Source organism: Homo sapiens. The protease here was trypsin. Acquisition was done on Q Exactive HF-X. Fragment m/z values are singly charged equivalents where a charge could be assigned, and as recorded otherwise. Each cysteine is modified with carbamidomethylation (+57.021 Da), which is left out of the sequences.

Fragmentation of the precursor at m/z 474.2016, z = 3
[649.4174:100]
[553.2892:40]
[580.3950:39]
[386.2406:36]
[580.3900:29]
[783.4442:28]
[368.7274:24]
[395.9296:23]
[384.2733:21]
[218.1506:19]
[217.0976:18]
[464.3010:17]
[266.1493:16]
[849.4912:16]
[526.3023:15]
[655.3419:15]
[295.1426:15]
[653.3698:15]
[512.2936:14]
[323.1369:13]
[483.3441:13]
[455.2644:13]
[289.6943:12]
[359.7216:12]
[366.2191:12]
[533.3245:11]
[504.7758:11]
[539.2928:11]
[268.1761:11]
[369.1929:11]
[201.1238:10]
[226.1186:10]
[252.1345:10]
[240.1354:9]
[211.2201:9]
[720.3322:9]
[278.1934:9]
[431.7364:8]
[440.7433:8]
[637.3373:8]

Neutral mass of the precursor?
1419.583 Da, obtained as 3 × (m/z − 1.00728).

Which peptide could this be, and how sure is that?
FS[+79.9663]PQKEAS[+79.9663]PAAK [99%]

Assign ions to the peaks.
y2-NH3	201.1238
b2-H3PO4	217.0976
y2	218.1506
int. PAA	240.1354
y4	386.2406
y5-H3PO4	455.2644
y10-H3PO4^2	504.7758
y6-H3PO4	526.3023
y7-H3PO4	655.3419
y8-H3PO4	783.4442

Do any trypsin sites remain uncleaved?
missed=1; after K5.

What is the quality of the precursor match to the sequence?
The error is -0.5 ppm relative to the theoretical m/z of 474.2018.

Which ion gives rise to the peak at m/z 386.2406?
The peak at m/z 386.2406 comes from y4, that is, the last 4 residues (PAAK), charge 1+.

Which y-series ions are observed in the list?
y2 and y4.